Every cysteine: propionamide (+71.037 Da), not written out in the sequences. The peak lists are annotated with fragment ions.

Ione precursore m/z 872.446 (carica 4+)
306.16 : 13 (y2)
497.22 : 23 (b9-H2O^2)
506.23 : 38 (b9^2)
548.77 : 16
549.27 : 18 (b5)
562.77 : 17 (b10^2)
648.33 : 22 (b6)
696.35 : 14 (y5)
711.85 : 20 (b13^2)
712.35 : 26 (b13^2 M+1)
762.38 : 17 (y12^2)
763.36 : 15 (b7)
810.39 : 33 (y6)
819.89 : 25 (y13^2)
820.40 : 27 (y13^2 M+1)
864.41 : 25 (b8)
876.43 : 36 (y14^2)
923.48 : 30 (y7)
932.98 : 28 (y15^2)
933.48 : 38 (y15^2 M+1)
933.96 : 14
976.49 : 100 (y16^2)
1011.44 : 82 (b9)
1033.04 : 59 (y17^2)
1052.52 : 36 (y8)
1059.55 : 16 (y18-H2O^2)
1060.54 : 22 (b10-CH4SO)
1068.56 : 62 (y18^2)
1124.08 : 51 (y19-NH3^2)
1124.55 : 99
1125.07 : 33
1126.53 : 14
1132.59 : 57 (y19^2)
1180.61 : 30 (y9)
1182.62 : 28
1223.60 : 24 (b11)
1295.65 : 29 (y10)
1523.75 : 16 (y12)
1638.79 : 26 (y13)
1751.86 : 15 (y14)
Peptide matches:
1) FSADKVDTM(+15.99)IVQAISLLDDLDKELNNYIMR (99%)
Calculated monoisotopic mass: 3485.7422 Da; Intensity explained: 84%; Bond coverage: 21 of 29; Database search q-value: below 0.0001; Species: Homo sapiens

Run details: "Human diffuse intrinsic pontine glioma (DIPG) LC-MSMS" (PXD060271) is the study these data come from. Sample origin: Homo sapiens. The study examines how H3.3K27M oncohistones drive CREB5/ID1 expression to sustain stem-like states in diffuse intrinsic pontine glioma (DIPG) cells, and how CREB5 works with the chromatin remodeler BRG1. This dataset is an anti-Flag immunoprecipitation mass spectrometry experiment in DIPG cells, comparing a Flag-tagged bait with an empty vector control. Proteins were proteolysed with trypsin. Acquisition details: instrument Q Exactive HF, fragmentation HCD.